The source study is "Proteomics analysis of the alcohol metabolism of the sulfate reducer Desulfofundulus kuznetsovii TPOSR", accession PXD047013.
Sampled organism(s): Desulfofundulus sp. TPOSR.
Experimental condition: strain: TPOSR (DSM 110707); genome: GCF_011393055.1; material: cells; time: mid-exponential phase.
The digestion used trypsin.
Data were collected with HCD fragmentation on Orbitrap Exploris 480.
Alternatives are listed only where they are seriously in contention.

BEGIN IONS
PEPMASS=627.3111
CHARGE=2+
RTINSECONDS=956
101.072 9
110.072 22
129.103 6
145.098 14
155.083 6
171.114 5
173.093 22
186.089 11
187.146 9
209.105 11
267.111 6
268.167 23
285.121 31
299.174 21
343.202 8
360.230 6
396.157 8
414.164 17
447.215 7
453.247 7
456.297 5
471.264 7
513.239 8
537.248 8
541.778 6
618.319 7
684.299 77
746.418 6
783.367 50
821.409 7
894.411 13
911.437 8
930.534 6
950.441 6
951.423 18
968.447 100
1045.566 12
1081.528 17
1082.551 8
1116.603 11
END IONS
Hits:
* ATIGQVGNVEHE [confident, 99%]
Backbone bonds with an ion: 7 of 11 | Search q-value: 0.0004 | Measured neutral mass: 1252.608 Da | Order taken from the database: A1-T2, G7-V9, H11-E12
Ions assigned: 285.121 y2 +HE, 414.164 y3 +E, 684.299 y6 +GNV, 783.367 y7 +V, 968.447 y9 +GQ, 1081.528 y10 +I, 173.093 b2 +AT, 343.202 b4 +IG, 267.111 y2-H2O, 396.157 y3-H2O, 447.215 y8-H2O++, 950.441 y9-H2O, 951.423 y9-NH3, 155.083 b2-H2O, 268.167 b3-H2O, 453.247 b5-H2O, 145.098 a2, 171.114 internal IG, 186.089 internal GQ, 299.174 internal IGQ, 101.072 Imm-Q, 110.072 Imm-H